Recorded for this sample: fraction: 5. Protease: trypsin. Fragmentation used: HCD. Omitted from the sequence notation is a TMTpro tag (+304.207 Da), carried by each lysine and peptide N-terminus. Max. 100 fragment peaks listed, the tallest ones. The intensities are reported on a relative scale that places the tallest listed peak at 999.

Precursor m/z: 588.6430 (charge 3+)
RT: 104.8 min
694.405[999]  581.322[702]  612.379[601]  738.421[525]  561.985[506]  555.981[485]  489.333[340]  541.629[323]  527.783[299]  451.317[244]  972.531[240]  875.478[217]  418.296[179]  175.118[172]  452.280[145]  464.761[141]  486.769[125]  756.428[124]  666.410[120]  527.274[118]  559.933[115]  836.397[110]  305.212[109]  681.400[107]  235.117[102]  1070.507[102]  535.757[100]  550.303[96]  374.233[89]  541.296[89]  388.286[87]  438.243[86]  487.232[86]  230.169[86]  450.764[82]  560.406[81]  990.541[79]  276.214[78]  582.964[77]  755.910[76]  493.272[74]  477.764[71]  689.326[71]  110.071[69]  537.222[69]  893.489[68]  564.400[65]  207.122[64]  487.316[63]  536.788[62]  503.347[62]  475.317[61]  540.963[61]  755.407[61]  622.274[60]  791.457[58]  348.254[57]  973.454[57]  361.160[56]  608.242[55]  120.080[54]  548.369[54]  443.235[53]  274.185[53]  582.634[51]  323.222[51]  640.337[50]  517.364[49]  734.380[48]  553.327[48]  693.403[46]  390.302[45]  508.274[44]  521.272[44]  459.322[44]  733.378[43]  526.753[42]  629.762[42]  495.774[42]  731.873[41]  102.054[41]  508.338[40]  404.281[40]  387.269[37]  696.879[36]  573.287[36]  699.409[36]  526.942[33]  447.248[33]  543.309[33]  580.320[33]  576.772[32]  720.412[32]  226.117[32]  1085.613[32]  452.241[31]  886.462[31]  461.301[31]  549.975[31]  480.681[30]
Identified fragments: y1 at 175.118, y2 at 274.185, y3 at 387.269, y5 at 612.379, y7 at 836.397, y8 at 973.454, y8^2+ at 487.232, y9 at 1070.507, y9^2+ at 535.757, b1 at 452.280, b2 at 581.322, b3 at 694.405, b4 at 791.457, b5^2+ at 464.761, b6^2+ at 493.272, b7^2+ at 576.772, b9^2+ at 689.326, y6-H3PO4 at 681.400, y7-H3PO4 at 738.421, y8-H3PO4 at 875.478, y8-H3PO4^2+ at 438.243, y9-H3PO4 at 972.531, y9-H3PO4^2+ at 486.769, y9-H2O^2+ at 526.753, y10-H3PO4 at 1085.613, y10-H3PO4^2+ at 543.309, b7-H3PO4^2+ at 527.783, b9-H3PO4^2+ at 640.337, b10-H3PO4^2+ at 696.879, a2 at 553.327, a3 at 666.410, precursor-H3PO4^3+ at 555.981, precursor-H2O^3+ at 582.634, precursor-NH3^3+ at 582.964, internal-PH-CO at 207.122, internal-PQ at 226.117, internal-PH at 235.117, immonium E at 102.054, immonium H at 110.071, immonium F at 120.080, cleaved tag at 305.212
Proposed sequence: FELPHGS[+79.9663]PQLVR, 99%
Error: -1.2 ppm; Intensity explained: 58%; Order not fixed by the main ion series: P8-Q9